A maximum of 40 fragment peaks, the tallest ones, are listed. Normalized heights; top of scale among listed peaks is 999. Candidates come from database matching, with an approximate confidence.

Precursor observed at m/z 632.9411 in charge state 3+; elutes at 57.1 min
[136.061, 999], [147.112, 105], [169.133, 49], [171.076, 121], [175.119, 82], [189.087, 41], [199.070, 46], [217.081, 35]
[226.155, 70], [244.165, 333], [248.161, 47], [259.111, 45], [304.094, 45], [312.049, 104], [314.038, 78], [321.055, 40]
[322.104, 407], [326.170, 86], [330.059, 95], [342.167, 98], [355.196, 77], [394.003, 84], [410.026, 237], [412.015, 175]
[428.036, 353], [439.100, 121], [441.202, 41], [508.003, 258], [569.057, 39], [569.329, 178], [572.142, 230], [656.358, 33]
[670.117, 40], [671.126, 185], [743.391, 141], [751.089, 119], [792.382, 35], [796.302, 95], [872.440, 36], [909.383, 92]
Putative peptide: ESPC(+57.02)RDS(+79.97)LESSPVEPK
Match probability: 65%
Not ruled out: ES(+79.97)PC(+57.02)RDSLESSPVEPK (confidence 20%)
Precursor neutral mass: 1895.801 Da
Ions assigned (top candidate): 244.165 is y2+ | 569.329 is y5+ | 743.391 is y7+ | 147.112 is y1+ | 355.196 is y3-H2O+ | 226.155 is y2-H2O+ | 199.070 is b2-H2O+ | 189.087 is a2+ | 872.440 is y8+ | 217.081 is b2+ | 656.358 is y6+

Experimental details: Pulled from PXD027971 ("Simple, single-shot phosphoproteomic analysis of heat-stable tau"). The study's record names Macaca mulatta and Rattus norvegicus. The sample: material: dorsolateral prefrontal cortex; time: 28.6 years of age; age group: aged; extract: heat-stable fraction, TiO2 phosphopeptide enrichment. The digestion used trypsin. The mass spectrometer used for acquisition was Q Exactive.